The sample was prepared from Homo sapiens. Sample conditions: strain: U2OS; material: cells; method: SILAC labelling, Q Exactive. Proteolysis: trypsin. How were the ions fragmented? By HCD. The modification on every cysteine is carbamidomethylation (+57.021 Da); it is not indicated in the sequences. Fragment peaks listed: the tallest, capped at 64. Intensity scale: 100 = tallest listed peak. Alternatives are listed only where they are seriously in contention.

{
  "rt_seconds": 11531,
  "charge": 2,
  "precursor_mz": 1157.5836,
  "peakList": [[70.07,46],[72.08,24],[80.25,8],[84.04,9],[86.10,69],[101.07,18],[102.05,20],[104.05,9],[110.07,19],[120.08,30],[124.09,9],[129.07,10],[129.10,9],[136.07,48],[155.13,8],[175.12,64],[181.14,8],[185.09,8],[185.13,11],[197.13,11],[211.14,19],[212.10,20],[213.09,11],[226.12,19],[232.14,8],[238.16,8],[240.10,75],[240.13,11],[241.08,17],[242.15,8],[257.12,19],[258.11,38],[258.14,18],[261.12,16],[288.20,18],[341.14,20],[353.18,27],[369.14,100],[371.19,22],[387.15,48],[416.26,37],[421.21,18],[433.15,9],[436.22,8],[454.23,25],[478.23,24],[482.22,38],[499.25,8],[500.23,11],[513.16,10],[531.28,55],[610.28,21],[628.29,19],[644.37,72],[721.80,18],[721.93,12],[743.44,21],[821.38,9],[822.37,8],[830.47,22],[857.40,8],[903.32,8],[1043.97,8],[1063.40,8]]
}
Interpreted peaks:
| m/z | ion |
|---|---|
| 72.08 | imm V |
| 84.04 | imm E-H2O |
| 86.10 | imm L/I |
| 101.07 | imm Q |
| 102.05 | a1 |
| 175.12 | y1 |
| 240.10 | b2-H2O |
| 241.08 | b2-NH3 |
| 242.15 | int LQ |
| 257.12 | int QQ |
| 258.11 | b2 |
| 288.20 | y2 |
| 353.18 | int QEL-H2O |
| 369.14 | b3-H2O |
| 371.19 | int QEL |
| 387.15 | b3 |
| 416.26 | y3 |
| 482.22 | b4-H2O |
| 499.25 | int QELQ |
| 500.23 | b4 |
| 531.28 | y4 |
| 610.28 | b5-H2O |
| 628.29 | b5 |
| 644.37 | y5 |
| 743.44 | y6 |
| 830.47 | y7 |
| 857.40 | b7 |
Peptide: EQELQQTLQ[Deamidated]QEQSVLDQLR
Confidence in the match: very low
Other possibilities: EQELQQTLQQ[Deamidated]EQSVLDQLR (very low); EQELQQTLQQEQSVLDQLR as its M+1 isotope (very low); EQELQQTLQQEQ[Deamidated]SVLDQLR (very low)
Observed mass: 2313.153 Da